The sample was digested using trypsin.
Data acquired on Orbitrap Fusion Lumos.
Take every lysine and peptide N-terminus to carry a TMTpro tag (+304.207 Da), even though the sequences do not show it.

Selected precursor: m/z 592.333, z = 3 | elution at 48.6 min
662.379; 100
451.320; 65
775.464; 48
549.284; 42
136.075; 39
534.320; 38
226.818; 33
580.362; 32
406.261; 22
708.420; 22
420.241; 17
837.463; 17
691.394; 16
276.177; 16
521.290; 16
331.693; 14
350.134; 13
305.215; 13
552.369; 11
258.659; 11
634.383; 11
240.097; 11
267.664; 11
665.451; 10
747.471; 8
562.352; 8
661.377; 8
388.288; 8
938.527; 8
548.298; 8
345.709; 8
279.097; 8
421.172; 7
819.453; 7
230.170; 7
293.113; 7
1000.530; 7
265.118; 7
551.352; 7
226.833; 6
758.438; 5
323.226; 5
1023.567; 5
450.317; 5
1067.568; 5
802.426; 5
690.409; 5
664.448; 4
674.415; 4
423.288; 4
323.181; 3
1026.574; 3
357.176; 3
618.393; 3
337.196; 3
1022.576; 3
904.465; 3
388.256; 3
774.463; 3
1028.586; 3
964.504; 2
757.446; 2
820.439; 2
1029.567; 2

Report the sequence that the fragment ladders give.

The precursor has m/z 592.333 and charge 3+, which gives a neutral mass of 1773.977 Da.

y fragments, read from the C-terminus, starting with one water and one proton (19.018):
y1 451.320: +432.302 = K(+304.21)
y2 580.362: +129.042 = E
y3 708.420: +128.058 = Q
y4 837.463: +129.043 = E
y5 1000.530: +163.067 = Y
Mass difference, last y ion to MH+: 774.45 = a stretch that the mass alone does not identify

The b ladder begins at 1.007 (a proton) and is read from the N-terminus:
b1 406.261: +405.254 = T with the terminal +304.21
b2 534.320: +128.059 = Q
b3 662.379: +128.059 = Q
b4 775.464: +113.085 = L/I
b5 938.527: +163.063 = Y
b6 1067.568: +129.041 = E
Delta (MH+ - H2O - last b): 689.41 = a stretch that the mass alone does not identify

matched_peptide = TQQLYEQEK; calculated_mass = 1773.976 Da. Note that the steps do not separate L from I.

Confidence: 0.99
Fragment ions: 136.075 imm(Y); 265.118 YE-CO internal; 293.113 YE internal; 305.215 whole tag; 345.709 y3-H2O++; 406.261 b1; 421.172 YEQ internal; 451.320 y1; 534.320 b2; 548.298 y6-H2O++; 562.352 y2-H2O; 580.362 y2; 634.383 a3; 662.379 b3; 690.409 y3-H2O; 691.394 y3-NH3; 708.420 y3; 747.471 a4; 757.446 b4-H2O; 758.438 b4-NH3; 775.464 b4; 819.453 y4-H2O; 820.439 y4-NH3; 837.463 y4; 938.527 b5; 1000.530 y5; 1067.568 b6